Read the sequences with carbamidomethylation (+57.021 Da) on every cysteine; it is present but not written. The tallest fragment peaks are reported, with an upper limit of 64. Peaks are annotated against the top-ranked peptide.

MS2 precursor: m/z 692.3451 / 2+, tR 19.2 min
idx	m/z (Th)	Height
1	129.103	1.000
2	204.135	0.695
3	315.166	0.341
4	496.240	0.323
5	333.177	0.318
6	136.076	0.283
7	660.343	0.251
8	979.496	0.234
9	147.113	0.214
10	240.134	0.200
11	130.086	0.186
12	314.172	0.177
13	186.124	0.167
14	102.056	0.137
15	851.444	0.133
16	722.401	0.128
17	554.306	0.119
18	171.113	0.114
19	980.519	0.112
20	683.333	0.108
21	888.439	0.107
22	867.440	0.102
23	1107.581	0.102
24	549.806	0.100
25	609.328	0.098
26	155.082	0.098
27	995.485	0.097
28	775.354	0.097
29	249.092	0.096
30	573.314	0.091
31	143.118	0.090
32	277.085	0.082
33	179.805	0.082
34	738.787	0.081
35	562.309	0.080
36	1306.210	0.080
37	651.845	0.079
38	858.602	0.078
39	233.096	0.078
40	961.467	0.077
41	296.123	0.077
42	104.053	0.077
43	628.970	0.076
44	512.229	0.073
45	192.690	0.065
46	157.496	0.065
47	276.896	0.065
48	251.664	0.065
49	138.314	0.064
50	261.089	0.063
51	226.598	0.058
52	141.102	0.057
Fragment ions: y1+ 147.11; y2+ 204.14; y3+ 333.18; y4+ 496.24; y5+ 609.33; y6+ 722.40; y7+ 851.44; y8+ 979.50; y9++ 554.31; b2+ 277.09; b6+ 775.35; b7+ 888.44; y1-H2O+ 129.10; y1-NH3+ 130.09; y2-H2O+ 186.12; y3-H2O+ 315.17; a2+ 249.09; precursor-CH4SO++ 660.34; precursor-H2O++ 683.33; immonium E 102.06; immonium M 104.05; immonium Y 136.08
Peptide call: M(+15.99)EKQELLYEGK
Certainty: 99%
Modified residues: oxidation on M1
Precursor mass error: +0.3 ppm
Intensity explained: 66%
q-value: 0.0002
Protein: Phosphoribosylaminoimidazole-succinocarboxamide synthase (purC, B0MBN9)
Organism: Anaerostipes caccae
Residues the ladder does not order: M1-E2

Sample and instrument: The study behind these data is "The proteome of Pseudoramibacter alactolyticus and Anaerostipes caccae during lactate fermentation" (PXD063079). The study's record names Anaerostipes caccae and Pseudoramibacter alactolyticus. Enzyme: trypsin. The fragmentation method was HCD, and the measurements were made on Q Exactive.